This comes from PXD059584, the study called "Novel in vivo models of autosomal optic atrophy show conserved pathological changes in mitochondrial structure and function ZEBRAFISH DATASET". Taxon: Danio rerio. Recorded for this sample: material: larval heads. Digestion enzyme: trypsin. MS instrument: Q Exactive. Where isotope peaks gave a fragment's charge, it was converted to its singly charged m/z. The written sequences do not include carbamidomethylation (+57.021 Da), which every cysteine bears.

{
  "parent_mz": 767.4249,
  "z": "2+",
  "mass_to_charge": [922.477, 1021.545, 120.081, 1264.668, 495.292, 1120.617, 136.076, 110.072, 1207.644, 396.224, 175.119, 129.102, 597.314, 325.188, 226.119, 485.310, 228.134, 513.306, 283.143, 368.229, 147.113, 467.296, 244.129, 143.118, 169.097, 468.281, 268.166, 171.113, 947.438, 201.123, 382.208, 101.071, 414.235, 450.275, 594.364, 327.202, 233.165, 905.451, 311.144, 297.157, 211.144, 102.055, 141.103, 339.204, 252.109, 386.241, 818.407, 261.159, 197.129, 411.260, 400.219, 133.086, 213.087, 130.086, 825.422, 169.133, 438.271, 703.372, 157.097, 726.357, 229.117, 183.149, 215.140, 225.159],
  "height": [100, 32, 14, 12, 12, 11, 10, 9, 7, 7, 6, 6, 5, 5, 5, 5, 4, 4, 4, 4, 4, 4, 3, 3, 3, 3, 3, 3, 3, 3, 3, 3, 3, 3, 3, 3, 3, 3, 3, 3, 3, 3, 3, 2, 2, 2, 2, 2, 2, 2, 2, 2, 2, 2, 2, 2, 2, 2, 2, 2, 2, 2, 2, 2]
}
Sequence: VGLGSVVPVEFFGAR
Conf.: very strong
Molecular formula: C72H112N18O19; Mass error: +0.1 ppm; Bond coverage: 10 of 14; Observed mass: 1532.835 Da; Stretches of unproven order: V1-G2, F11-A14
Annotation: 102.055: imm. E | 120.081: imm. F | 129.102: a2 | 143.118: int. GL-28 | 157.097: b2 | 169.133: int. VP-28 | 171.113: int. GL | 175.119: y1 | 197.129: int. VP | 201.123: int. VE-28 | 226.119: int. GSV-18 | 228.134: int. GLG | 229.117: int. VE | 244.129: int. GSV | 327.202: b4 | 386.241: a5 | 396.224: b5-18 | 414.235: b5 | 485.310: a6 | 495.292: b6-18 | 513.306: b6 | 594.364: b7-18 | 597.314: y5 | 726.357: y6 | 825.422: y7 | 905.451: y8-17 | 922.477: y8 | 1021.545: y9 | 1120.617: y10 | 1207.644: y11 | 1264.668: y12